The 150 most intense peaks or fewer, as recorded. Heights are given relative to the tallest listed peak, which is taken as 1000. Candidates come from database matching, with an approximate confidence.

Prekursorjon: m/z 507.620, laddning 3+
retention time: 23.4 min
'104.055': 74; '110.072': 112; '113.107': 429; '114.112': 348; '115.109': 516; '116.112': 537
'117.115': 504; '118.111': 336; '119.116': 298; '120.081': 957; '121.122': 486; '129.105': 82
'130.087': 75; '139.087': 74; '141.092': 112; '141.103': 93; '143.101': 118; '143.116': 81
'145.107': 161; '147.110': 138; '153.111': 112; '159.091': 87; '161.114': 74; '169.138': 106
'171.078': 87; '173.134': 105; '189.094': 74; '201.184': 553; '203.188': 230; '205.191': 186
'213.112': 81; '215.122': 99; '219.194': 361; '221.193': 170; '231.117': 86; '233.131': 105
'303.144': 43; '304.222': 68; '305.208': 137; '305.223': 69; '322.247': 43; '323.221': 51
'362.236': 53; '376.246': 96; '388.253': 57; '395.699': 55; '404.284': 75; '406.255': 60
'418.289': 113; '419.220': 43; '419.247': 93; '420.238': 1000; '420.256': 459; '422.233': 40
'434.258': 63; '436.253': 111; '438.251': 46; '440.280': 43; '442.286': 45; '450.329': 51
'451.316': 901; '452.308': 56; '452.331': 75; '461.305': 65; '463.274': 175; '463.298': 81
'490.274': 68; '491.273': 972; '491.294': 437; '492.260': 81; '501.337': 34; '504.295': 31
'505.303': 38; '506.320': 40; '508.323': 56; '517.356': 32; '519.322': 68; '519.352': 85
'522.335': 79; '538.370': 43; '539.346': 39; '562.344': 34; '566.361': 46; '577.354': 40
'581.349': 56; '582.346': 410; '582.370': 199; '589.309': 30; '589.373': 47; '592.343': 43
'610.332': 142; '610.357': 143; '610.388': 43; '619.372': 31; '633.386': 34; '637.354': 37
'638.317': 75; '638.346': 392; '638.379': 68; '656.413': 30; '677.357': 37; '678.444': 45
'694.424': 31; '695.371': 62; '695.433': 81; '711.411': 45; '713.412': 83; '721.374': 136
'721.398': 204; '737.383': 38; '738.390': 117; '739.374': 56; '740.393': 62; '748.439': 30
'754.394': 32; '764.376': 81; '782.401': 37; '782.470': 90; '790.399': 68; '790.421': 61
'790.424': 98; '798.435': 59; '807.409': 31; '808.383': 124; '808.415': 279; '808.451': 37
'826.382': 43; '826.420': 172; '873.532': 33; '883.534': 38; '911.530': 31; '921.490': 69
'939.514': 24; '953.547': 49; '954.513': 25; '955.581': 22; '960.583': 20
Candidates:
1. (itraq8)-DAFTSLMK(itraq8) (99%)
PTMs: an iTRAQ 8-plex tag on the N-terminus and an iTRAQ 8-plex tag on K8 | Calculated mass: 1519.8530 Da | Bonds covered: 7 of 7 | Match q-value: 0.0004
Fragment annotation: 451.32 -> y1; 582.35 -> y2; 695.43 -> y3; 782.47 -> y4; 420.24 -> b1; 491.27 -> b2; 638.35 -> b3; 826.42 -> b5; 939.51 -> b6; 721.37 -> b4-H2O; 808.42 -> b5-H2O; 921.49 -> b6-H2O; 463.27 -> a2; 610.36 -> a3; 104.06 -> immonium M; 305.21 -> intact tag; 113.11 -> reporter ion; 114.11 -> reporter ion; 115.11 -> reporter ion; 116.11 -> reporter ion; 117.12 -> reporter ion; 118.11 -> reporter ion; 119.12 -> reporter ion; 121.12 -> reporter ion

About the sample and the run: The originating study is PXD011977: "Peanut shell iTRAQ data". The origin of the sample is Arachis hypogaea. Enzyme used for proteolysis: trypsin. Instrument = TripleTOF 5600.